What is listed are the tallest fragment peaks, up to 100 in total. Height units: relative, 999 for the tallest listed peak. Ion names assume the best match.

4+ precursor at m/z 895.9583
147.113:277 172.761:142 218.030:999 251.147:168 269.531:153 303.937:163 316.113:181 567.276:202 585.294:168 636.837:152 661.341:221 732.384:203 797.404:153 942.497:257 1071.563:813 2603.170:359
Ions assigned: 147.113 -> y1, 661.341 -> y7, 732.384 -> y8, 1071.563 -> y11, 316.113 -> b3
Peptide call: GEETGIDVTLPTGEVTVPGVSGDVSLPEIATGGLEGK (confidence 0.60)
Neutral mass: 3579.804 Da

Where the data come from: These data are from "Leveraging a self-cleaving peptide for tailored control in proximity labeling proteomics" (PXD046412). Taxonomy: Homo sapiens. The study tests a T2A self-cleaving peptide and a non-cleavable mutant as matched controls for TurboID proximity labeling, so that the protein of interest is present in both experimental and control setups. It is applied to find interactors of the glucocorticoid receptor and the SARS-CoV-2 nucleocapsid and NSP7 proteins in doxycycline-inducible human cells. Experimental condition: material: cells; extract: streptavidin pull-down of biotinylated proteins. Peptides were produced with trypsin as the protease. What were the spectra measured on? Q Exactive HF. Note that fragments of known charge are reported as if singly charged.